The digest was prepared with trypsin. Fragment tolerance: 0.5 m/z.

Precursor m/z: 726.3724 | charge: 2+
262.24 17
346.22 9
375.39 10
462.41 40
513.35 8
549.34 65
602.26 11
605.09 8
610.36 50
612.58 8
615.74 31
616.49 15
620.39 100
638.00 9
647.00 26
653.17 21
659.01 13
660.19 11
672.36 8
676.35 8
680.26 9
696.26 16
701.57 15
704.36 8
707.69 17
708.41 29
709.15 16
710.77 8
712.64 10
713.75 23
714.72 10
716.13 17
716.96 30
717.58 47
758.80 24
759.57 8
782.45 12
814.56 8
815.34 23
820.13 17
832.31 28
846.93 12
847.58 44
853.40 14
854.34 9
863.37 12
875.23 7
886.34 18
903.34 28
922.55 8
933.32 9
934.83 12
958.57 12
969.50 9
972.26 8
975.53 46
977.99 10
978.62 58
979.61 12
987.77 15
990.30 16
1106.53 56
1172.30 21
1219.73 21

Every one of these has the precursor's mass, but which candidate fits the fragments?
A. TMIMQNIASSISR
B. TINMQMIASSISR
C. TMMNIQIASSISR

Answer: A
Matched b and y ions stand at 16 for A, 9 for B and 11 for C.

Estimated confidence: near certain
Fragment assignments: 262.24 = y2; 346.22 = b3; 375.39 = y3; 462.41 = y4; 549.34 = y5; 605.09 = b5; 610.36 = y11^2; 620.39 = y6; 676.35 = y12^2; 717.58 = parent-H2O^2; 814.56 = b7-H2O; 815.34 = b7-NH3; 832.31 = b7; 847.58 = y8; 903.34 = b8; 958.57 = y9-NH3; 975.53 = y9; 1106.53 = y10; 1219.73 = y11